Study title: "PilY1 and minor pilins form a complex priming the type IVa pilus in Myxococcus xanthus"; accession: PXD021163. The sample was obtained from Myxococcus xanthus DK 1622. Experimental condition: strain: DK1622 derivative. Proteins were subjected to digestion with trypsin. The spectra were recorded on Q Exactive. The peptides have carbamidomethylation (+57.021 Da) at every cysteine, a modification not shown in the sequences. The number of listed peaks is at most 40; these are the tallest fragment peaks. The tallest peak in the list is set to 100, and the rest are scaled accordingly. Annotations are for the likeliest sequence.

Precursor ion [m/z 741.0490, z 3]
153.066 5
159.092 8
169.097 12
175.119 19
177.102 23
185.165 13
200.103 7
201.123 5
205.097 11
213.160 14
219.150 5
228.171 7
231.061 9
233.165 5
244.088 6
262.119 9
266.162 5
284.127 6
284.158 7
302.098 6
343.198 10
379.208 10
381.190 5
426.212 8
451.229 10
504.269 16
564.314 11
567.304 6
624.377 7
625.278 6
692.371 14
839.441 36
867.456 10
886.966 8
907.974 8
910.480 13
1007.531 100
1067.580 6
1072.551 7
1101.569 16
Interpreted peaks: 175.119 y1; 451.229 y3; 564.314 y4; 692.371 y5; 839.441 y6; 910.480 y7; 1007.531 y8; 504.269 y8^2+; 228.171 b2; 343.198 b3; 624.377 b6; 867.456 b9; 1067.580 b11; 169.097 PA internal; 201.123 LS internal
Candidates, best first:
#1 VKDPALAGDLSM[Oxidation]PAFQIFER [99%]
Modifications: oxidation on M12; Chemical formula: C100H157N25O30S; Error: +0.1 ppm; Explained intensity: 56%; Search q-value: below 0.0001; From protein: 5'-nucleotidase family protein (MXAN_2470, Q1D9I3); Location: 171-190; Residues whose order the peaks leave open: V1-K2, P4-L6, A7-D9, L10-S11, F18-E19